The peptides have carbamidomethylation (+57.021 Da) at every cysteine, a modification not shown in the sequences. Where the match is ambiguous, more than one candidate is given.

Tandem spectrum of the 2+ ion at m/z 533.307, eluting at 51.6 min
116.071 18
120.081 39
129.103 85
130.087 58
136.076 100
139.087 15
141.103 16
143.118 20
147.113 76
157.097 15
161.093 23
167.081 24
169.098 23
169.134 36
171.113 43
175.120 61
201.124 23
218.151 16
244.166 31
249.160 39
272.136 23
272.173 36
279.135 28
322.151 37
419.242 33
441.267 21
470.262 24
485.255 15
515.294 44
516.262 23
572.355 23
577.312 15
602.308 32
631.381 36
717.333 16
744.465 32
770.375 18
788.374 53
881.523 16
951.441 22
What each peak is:
  147.113 y1 +K
  218.151 y2 +A
  631.381 y7
  744.465 y8 +L
  881.523 y9 +H
  441.267 y9²⁺
  322.151 b3 +[+42.0106]-AAH
  577.312 b6 +LAA
  129.103 y1-H2O
  130.087 y1-NH3
  201.124 y2-NH3
  167.081 b2-H2O
  157.097 a2
Sequence: [+42.0106]-AAHLAALSAAK
Confidence: likely
Observed mass: 1064.599 Da

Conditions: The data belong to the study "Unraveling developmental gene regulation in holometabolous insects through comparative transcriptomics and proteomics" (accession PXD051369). organism=Bombyx mori. Sample details: material: whole animal; time: pupa, day 3 post-pupation; stage: pupa. Protease: trypsin. Spectra were acquired by HCD fragmentation; the instrument was Orbitrap Exploris 480.